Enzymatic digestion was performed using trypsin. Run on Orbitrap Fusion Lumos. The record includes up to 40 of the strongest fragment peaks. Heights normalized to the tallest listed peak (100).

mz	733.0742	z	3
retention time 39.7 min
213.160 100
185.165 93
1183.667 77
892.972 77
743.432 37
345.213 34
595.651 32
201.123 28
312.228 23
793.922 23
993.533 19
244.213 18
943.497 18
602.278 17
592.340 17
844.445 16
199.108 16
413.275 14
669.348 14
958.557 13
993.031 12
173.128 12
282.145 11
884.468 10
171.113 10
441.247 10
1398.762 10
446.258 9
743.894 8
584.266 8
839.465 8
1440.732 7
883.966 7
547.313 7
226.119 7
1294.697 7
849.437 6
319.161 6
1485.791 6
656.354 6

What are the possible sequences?
  LVVTPTTSSQPQSKPVTTPTK, probability 99%

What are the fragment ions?
171.113,TP-CO internal
173.128,VT-CO internal
185.165,a2
199.108,TP internal
201.123,VT internal
213.160,b2
226.119,QP internal
312.228,b3
345.213,y3
413.275,b4
441.247,PQSK internal
446.258,y4
547.313,y5
592.340,y11²⁺
602.278,PTTSSQ internal
743.432,y7
793.922,y15²⁺
844.445,y16²⁺
883.966,y17-H2O²⁺
884.468,y17-NH3²⁺
892.972,y17²⁺
943.497,y18²⁺
958.557,y9
993.031,y19²⁺
993.533,y19²⁺ isotope
1183.667,y11
1294.697,y12-NH3
1398.762,y13
1485.791,y14

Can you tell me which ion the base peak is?
m/z 213.160, ion b2, the first 2 residues (LV), charge 1+.

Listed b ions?
b2, b3 and b4.

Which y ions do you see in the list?
y3, y4, y5, y7, y9, y11, y13, y14, y15, y16, y17, y18 and y19.

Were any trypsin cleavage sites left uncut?
There are none.